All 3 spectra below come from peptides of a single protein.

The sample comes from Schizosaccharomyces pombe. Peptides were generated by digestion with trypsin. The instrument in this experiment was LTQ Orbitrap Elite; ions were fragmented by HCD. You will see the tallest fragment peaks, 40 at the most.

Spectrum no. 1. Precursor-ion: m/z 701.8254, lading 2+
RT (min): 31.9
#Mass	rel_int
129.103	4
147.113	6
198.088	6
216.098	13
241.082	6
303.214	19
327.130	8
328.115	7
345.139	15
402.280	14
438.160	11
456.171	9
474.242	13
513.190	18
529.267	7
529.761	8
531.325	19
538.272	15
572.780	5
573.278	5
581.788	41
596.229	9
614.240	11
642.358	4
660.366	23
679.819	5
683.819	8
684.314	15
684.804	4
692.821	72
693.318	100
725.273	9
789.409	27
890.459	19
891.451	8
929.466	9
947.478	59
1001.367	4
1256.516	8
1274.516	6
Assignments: 147.113 [y1 +K] | 303.214 [y2 +R] | 402.280 [y3 +V] | 531.325 [y4 +E] | 660.366 [y5 +E] | 789.409 [y6 +E] | 890.459 [y7 +T] | 947.478 [y8 +G] | 474.242 [y8^2] | 538.272 [y9^2 +Q] | 581.788 [y10^2 +S] | 241.082 [b2 +(pyro)-QE] | 328.115 [b3 +S] | 456.171 [b4 +Q] | 513.190 [b5 +G] | 614.240 [b6 +T] | 1001.367 [b9 +EEE] | 129.103 [y1-H2O] | 642.358 [y5-H2O] | 929.466 [y8-H2O] | 529.267 [y9-H2O^2] | 529.761 [y9-NH3^2] | 572.780 [y10-H2O^2] | 573.278 [y10-NH3^2] | 438.160 [b4-H2O] | 596.229 [b6-H2O] | 725.273 [b7-H2O] | 692.821 [precursor-H2O^2] | 693.318 [precursor-NH3^2] | 198.088 [int. SQ-H2O] | 216.098 [int. SQ] | 327.130 [int. ESQ-H2O] | 345.139 [int. ESQ]
Proposed sequence: (pyro)-QESQGTEEEVRK
Chance of being right: 99%

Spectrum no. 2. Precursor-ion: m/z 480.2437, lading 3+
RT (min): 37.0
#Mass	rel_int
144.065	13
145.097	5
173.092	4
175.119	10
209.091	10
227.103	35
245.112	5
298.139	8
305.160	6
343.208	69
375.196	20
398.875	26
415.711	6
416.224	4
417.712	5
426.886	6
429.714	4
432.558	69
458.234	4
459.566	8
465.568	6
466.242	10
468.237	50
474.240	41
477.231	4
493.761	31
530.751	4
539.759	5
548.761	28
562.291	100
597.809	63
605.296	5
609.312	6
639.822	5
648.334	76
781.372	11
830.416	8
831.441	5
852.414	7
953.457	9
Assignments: 175.119 [y1 +R] | 343.208 [y3 +PA] | 458.234 [y4 +D] | 830.416 [y7 +PQF] | 415.711 [y7^2] | 493.761 [y8^2 +R] | 562.291 [y9^2 +H] | 375.196 [y9^3] | 597.809 [y10^2 +A] | 398.875 [y10^3] | 648.334 [y11^2 +T] | 432.558 [y11^3] | 144.065 [b1 +(ac)-T] | 245.112 [b2 +T] | 609.312 [b5 +AHR] | 305.160 [b5^2] | 417.712 [b7^2 +PQ] | 548.761 [b9^2 +FD] | 639.822 [y11-NH3^2] | 227.103 [b2-H2O] | 298.139 [b3-H2O] | 539.759 [b9-H2O^2] | 474.240 [precursor-H2O^3] | 145.097 [int. TA-CO] | 173.092 [int. TA]
Proposed sequence: (ac)-TTAHRPQFDPAR
Chance of being right: 99%

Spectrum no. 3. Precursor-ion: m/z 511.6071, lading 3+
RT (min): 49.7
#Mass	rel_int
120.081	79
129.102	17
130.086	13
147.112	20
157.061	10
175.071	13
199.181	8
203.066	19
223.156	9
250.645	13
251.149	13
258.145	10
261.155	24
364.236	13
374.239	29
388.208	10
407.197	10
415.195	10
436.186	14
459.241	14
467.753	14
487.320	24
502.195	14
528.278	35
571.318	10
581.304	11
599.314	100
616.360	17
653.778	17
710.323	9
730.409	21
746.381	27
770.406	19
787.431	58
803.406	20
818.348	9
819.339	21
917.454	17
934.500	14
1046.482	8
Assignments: 147.112 [y1 +K] | 261.155 [y2 +N] | 374.239 [y3 +L] | 487.320 [y4 +L] | 616.360 [y5 +E] | 730.409 [y6 +N] | 787.431 [y7 +G] | 934.500 [y8 +F] | 467.753 [y8^2] | 415.195 [b3 +ERE] | 528.278 [b4 +I] | 599.314 [b5 +A] | 746.381 [b6 +F] | 803.406 [b7 +G] | 917.454 [b8 +N] | 1046.482 [b9 +E] | 129.102 [y1-H2O] | 130.086 [y1-NH3] | 770.406 [y7-NH3] | 459.241 [y8-NH3^2] | 581.304 [b5-H2O] | 571.318 [a5] | 120.081 [F immonium]
Proposed sequence: EREIAFGNELLNK
Chance of being right: 99%

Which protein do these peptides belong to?
Pre-mRNA-splicing factor cwf15 (cwf15, P78794).

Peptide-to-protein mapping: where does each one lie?
TTAHRPQFDPAR (2-13), QESQGTEEEVRK (39-50), EREIAFGNELLNK (201-213).

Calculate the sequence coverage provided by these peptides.
37 of the 265 residues, or 14%.